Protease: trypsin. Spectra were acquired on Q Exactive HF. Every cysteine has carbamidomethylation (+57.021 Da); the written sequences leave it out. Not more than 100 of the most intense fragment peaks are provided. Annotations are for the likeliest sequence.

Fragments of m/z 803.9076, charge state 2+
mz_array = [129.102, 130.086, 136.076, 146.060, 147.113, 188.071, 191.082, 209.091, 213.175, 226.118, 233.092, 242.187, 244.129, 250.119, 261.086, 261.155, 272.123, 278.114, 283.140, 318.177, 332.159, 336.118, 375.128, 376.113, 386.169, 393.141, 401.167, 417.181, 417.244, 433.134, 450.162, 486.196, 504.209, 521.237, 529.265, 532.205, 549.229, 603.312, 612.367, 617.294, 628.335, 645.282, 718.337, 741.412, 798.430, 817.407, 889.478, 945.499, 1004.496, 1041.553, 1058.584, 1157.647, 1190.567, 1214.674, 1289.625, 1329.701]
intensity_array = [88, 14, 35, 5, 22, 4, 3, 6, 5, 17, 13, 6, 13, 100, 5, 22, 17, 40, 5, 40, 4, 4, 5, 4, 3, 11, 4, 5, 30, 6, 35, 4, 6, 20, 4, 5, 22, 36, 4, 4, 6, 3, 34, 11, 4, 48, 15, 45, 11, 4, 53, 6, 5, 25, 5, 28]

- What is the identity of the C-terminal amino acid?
  K (lysine).

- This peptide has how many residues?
  15 residues in total.

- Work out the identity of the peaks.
  m/z 147.113: y1 +K
m/z 261.155: y2 +N
m/z 318.177: y3 +G
m/z 417.244: y4 +V
m/z 603.312: y6 +GE
m/z 718.337: y7 +D
m/z 817.407: y8 +V
m/z 945.499: y9 +K
m/z 1058.584: y10 +L
m/z 1157.647: y11 +V
m/z 1214.674: y12 +G
m/z 1329.701: y13 +D
m/z 278.114: b2 +NY
m/z 393.141: b3 +D
m/z 450.162: b4 +G
m/z 549.229: b5 +V
m/z 889.478: b8 +LKV
m/z 1004.496: b9 +D
m/z 1190.567: b11 +GE
m/z 1289.625: b12 +V
m/z 129.102: y1-H2O
m/z 130.086: y1-NH3
m/z 244.129: y2-NH3
m/z 529.265: y5-NH3
m/z 1041.553: y10-NH3
m/z 261.086: b2-NH3
m/z 375.128: b3-H2O
m/z 376.113: b3-NH3
m/z 433.134: b4-NH3
m/z 532.205: b5-NH3
m/z 645.282: b6-NH3
m/z 250.119: a2
m/z 521.237: a5
m/z 242.187: internal LK
m/z 272.123: internal DGV
m/z 336.118: internal YDG
m/z 401.167: internal VDGE
m/z 136.076: immonium Y

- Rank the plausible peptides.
  NYDGVLKVDGEVGNK, near certain

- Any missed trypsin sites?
  1 skipped, after K7.

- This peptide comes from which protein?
  Fructose-bisphosphate aldolase (fba, A0A4Y4B516, Microbacterium maritypicum), residues 293 to 307 (other genes whose proteins hold it: 1).